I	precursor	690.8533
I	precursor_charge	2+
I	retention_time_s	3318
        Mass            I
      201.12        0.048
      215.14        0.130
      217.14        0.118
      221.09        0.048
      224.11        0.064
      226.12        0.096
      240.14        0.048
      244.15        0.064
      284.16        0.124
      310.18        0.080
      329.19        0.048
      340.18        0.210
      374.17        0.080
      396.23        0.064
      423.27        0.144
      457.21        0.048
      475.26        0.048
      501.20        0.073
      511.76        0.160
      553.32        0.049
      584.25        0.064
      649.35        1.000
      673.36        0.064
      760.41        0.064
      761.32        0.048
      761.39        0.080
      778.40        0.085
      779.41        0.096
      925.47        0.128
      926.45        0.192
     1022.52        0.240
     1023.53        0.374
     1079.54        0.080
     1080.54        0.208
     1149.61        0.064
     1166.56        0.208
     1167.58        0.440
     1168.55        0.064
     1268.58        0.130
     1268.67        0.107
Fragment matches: 423.27 is y_3, 649.35 is y_5, 778.40 is y_6, 925.47 is y_7, 1022.52 is y_8, 511.76 is y_8 2+, 1079.54 is y_9, 1166.56 is y_10, 215.14 is b_2, 284.16 is b_3-H2O, 374.17 is PFE internal
Peptide: ITSGPFEPELYK [99%]
Modifications: none; Formula: C65H97N13O20; Error: -3.8 ppm; Cleavages seen: 7 of 11; Neutral mass: 1379.692 Da

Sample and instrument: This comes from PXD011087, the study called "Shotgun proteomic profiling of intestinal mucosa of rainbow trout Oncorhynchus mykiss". Species of origin: Oncorhynchus mykiss. The sample: material: posterior intestinal mucosa; treatment: Yersinia ruckeri biotype 1 (CSF007-82) bath exposure; time: 3 days post exposure; extract: FASP tryptic digest. Protein digestion was performed with trypsin. Measured on TripleTOF 5600.